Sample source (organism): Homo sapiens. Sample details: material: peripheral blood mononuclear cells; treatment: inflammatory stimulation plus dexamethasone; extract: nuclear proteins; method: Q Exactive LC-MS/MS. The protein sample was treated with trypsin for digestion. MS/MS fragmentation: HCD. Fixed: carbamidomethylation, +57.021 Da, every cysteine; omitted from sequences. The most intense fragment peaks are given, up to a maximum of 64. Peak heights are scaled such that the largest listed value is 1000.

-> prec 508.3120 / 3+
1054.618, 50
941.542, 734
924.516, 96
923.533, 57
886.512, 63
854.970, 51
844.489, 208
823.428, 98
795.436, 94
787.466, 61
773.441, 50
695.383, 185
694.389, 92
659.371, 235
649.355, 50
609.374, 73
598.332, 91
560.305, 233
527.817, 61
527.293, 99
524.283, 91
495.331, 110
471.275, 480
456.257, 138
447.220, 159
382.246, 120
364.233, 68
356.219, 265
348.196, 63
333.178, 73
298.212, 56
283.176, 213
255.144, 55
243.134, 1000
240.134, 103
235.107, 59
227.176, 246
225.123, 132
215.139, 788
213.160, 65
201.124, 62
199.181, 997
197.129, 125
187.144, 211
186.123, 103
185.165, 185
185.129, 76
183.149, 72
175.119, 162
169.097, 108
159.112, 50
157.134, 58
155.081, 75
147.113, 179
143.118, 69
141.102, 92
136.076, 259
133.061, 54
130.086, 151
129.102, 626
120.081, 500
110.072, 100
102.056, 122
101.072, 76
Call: LLELLPGKVLNGEK (0.99)
Precursor error: +0.7 ppm | Share of listed intensity explained: 48% | Bonds covered: 11 of 13 | Source protein: Cleavage and polyadenylation specificity factor subunit 7 (CPSF7, Q8N684) | Observed mass: 1521.914 Da | Residues whose order the peaks leave open: G12-E13
Identified fragments: immonium E at 102.056; y1-H2O at 129.102; y1-NH3 at 130.086; y1 at 147.113; a2 at 199.181; b2 at 227.176; PGK internal at 283.176; y3 at 333.178; b3 at 356.219; PGKV internal at 382.246; y4 at 447.220; y9++ at 471.275; PGKVL internal at 495.331; y10++ at 527.817; y5 at 560.305; PGKVLN internal at 609.374; y6 at 659.371; y7 at 787.466; y8 at 844.489; y9-H2O at 923.533; y9-NH3 at 924.516; y9 at 941.542; y10 at 1054.618